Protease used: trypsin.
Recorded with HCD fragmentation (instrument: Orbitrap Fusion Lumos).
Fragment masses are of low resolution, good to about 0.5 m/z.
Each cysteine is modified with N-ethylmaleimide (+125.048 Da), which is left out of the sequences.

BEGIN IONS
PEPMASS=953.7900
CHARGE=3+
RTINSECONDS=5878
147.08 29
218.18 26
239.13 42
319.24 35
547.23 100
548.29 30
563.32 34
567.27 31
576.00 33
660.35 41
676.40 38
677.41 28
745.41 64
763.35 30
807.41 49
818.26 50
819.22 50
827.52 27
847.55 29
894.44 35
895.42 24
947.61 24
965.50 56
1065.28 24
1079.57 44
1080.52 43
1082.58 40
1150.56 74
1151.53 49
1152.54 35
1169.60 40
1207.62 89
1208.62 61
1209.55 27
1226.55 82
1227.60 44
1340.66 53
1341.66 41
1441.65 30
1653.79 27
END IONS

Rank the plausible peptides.
1) HTGPGILSMANAGPNTNGSQFFICTAK (very high, 99%)

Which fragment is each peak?
147.08 is y1; 218.18 is y2; 239.13 is b2; 319.24 is y3; 547.23 is y4; 548.29 is y4 M+1; 563.32 is b6; 576.00 is b12^2+; 660.35 is y5; 676.40 is b7; 745.41 is b8-H2O; 763.35 is b8; 807.41 is y6; 894.44 is b9; 895.42 is b9 M+1; 965.50 is b10; 1079.57 is b11; 1082.58 is y8; 1150.56 is b12; 1151.53 is b12 M+1; 1169.60 is y9; 1207.62 is b13; 1208.62 is b13 M+1; 1226.55 is y10; 1227.60 is y10 M+1; 1340.66 is y11; 1341.66 is y11 M+1; 1441.65 is y12